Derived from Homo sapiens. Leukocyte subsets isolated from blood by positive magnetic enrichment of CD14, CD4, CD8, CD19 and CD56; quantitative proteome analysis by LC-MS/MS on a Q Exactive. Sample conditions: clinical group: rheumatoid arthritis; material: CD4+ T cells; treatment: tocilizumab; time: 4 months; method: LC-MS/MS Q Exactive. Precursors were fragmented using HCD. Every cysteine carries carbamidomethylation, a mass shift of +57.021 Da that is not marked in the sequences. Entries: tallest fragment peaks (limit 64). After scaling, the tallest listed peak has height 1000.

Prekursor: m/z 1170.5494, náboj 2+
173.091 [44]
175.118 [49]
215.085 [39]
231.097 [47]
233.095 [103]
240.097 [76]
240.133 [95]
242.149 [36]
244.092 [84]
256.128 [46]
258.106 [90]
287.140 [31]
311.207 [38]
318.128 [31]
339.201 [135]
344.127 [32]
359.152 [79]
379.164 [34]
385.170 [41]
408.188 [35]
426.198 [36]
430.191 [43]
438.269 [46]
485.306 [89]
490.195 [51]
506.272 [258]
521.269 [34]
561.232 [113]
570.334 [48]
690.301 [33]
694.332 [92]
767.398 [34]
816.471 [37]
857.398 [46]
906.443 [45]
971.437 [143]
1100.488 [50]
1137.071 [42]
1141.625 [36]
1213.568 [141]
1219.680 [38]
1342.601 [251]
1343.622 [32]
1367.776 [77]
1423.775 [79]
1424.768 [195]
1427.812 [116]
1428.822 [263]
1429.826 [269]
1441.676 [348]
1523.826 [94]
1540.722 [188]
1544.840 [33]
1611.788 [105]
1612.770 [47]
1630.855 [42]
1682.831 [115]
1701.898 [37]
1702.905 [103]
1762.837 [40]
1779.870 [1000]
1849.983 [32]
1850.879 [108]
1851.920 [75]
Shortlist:
- MTEQAPAAVVELENYGMPFSR (prob. 99%)
Modifications: none | Elemental formula: C102H158N26O33S2 | Monoisotopic mass: 2339.0926 Da | Mass error: -3.6 ppm | Bonds covered: 15 of 20 | Precursor neutral mass: 2339.084 Da
Peak annotations:
- y1, 175.118
- b2-18, 215.085
- internal TE, 231.097
- b2, 233.095
- internal EQ-18, 240.097
- internal APA, 240.133
- internal AAV, 242.149
- internal EN, 244.092
- internal EQ, 258.106
- internal PAAV, 339.201
- b3-18, 344.127
- internal TEQ, 359.152
- internal EQAP, 426.198
- internal TEQA, 430.191
- internal PAAVV, 438.269
- b4, 490.195
- y4, 506.272
- b5, 561.232
- y6, 694.332
- y7, 857.398
- y8, 971.437
- y9, 1100.488
- y10, 1213.568
- y11, 1342.601
- y12, 1441.676
- y13, 1540.722
- y14, 1611.788
- y15, 1682.831
- y16-17, 1762.837
- y16, 1779.870
- y17, 1850.879